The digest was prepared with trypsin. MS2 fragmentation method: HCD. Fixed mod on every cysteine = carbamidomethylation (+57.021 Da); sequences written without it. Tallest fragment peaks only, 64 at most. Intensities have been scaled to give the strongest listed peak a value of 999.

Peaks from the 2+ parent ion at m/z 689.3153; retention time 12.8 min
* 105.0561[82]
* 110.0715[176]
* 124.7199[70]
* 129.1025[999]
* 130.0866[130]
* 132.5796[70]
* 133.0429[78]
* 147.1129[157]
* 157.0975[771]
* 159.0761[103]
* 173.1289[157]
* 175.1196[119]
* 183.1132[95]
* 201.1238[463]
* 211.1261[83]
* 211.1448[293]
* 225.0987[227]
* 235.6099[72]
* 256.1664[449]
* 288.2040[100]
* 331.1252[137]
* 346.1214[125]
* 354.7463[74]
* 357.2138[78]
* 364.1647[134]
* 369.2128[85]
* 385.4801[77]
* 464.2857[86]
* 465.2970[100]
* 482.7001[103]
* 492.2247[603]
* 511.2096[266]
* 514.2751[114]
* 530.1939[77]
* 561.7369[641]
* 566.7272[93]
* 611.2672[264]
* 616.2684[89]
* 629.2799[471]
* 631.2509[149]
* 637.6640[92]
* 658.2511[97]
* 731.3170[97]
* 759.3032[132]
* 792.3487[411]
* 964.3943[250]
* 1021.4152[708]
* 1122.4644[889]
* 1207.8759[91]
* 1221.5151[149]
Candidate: GVVTGGDYHGAGCK
Confidence: 99%
Also possible: none close
PTMs: only the fixed ones | Chemical formula: C57H88N18O20S | Mass error: +1.3 ppm | Share of listed intensity explained: 76% | Cleavages seen: 9 of 13 | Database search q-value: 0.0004 | Observed mass: 1376.616 Da | Order taken from the database: G1-V2, G6-D7, G10-A11, G12-C13
Peak annotations: {"110.0715": "H immonium", "129.1025": "a2+", "130.0866": "y1-NH3+", "133.0429": "C(cam) immonium", "147.1129": "y1+", "157.0975": "b2+", "159.0761": "int(TG)", "173.1289": "int(VT-CO)", "183.1132": "int(VT-H2O)", "201.1238": "int(VT)", "256.1664": "b3+", "331.1252": "int(TGGD)", "357.2138": "b4+", "364.1647": "y3+", "482.7001": "y9++", "492.2247": "y5+", "511.2096": "y10++", "561.7369": "y11++", "611.2672": "y12++", "616.2684": "b13++", "629.2799": "y6+", "792.3487": "y7+", "964.3943": "y9+", "1021.4152": "y10+", "1122.4644": "y11+"}